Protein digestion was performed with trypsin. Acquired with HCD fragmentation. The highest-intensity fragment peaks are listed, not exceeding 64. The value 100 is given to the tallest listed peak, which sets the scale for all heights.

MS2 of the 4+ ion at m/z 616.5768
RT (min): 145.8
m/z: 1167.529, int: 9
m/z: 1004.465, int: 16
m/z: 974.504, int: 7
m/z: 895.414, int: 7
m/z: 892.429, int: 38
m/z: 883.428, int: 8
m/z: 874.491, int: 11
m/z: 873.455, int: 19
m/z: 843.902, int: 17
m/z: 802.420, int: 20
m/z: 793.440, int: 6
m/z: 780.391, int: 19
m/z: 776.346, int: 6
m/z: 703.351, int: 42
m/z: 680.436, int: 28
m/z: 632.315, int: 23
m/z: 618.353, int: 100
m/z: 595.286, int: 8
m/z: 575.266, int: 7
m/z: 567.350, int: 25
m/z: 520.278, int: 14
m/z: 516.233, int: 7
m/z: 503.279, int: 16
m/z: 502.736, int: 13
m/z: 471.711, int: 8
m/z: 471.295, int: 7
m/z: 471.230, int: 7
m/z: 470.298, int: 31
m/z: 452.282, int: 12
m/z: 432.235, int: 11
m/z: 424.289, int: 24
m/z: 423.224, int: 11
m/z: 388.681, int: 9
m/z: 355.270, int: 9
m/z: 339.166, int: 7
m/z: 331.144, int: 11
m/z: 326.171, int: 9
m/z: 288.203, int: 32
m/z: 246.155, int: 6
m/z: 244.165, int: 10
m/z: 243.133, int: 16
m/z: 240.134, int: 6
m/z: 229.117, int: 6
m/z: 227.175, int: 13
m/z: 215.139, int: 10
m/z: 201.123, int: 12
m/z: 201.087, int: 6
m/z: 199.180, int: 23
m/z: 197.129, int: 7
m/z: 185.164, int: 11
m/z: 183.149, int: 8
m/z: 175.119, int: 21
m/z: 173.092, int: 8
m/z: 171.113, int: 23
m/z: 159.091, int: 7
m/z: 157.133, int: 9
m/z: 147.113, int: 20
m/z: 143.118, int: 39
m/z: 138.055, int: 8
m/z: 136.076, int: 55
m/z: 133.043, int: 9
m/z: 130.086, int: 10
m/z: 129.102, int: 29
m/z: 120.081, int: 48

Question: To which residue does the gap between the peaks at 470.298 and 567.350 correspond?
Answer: The difference is 97.052, which corresponds to proline (P), residue mass 97.053.

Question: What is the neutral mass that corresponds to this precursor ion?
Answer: The value is 2462.278 Da, the product of (m/z − 1.00728) and 4.

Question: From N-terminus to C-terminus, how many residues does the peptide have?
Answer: Length: 21 residues.

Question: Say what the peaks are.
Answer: immonium F at 120.081, y(1)-18 at 129.102, y(1)-17 at 130.086, immonium Y at 136.076, y(1) at 147.113, int(IDP) at 326.171, b(3) at 355.270, y(3) at 423.224, b(4)-18 at 452.282, b(4) at 470.298, y(4) at 520.278, b(5) at 567.350, y(15)(3+) at 595.286, b(6) at 680.436, y(6) at 780.391, y(14)(2+) at 843.902, y(15)-18(2+) at 883.428, y(15)(2+) at 892.429, y(7) at 895.414

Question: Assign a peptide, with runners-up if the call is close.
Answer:
#1 KIIDPLPPIDHSEIDYPPFEK: confident, 99%

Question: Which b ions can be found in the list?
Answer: b3, b4, b5 and b6.

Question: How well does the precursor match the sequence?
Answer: Error +1.9 ppm vs. calculated m/z 616.5756.